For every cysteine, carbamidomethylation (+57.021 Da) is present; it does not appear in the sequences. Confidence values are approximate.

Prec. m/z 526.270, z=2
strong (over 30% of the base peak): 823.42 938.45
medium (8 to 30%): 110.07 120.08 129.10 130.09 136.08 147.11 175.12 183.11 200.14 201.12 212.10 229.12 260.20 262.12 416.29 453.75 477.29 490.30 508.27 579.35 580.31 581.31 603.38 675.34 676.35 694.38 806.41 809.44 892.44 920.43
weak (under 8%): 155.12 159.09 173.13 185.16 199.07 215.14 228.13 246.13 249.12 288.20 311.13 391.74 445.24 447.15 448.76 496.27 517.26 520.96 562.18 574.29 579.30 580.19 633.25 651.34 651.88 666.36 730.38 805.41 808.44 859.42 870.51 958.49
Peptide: LS[+27.9949]EDYGVLK
How sure: high, 90%
Alternative assignments: none found
PTMs: formylation on S2
Monoisotopic mass: 1050.5233 Da
Backbone bonds with an ion: 7 of 8
Source protein: Peroxiredoxin-2 (PRDX2, P32119)
Position in protein: 111-119
Measured neutral mass: 1050.525 Da
Stretches of unproven order: G6-V7
Explained peaks: y1-H2O 129.10, y1-NH3 130.09, Imm-Y 136.08, y1 147.11, a2 201.12, b2 229.12, y2 260.20, y4 416.29, parent-H2O++ 517.26, y5 579.35, y6 694.38, y7-H2O 805.41, y7 823.42, y8-H2O 920.43, y8 938.45

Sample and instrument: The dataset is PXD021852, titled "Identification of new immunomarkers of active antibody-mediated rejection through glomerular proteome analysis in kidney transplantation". Biological source: Homo sapiens. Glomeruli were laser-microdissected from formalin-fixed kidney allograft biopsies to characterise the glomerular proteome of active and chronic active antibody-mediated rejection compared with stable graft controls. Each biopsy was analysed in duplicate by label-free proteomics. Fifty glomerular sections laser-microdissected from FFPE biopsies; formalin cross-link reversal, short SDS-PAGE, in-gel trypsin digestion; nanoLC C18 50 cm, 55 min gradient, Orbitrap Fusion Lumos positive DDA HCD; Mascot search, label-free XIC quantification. Sample details: material: laser-microdissected glomeruli from FFPE kidney allograft biopsy. Enzyme: trypsin. MS used: Orbitrap Fusion Lumos.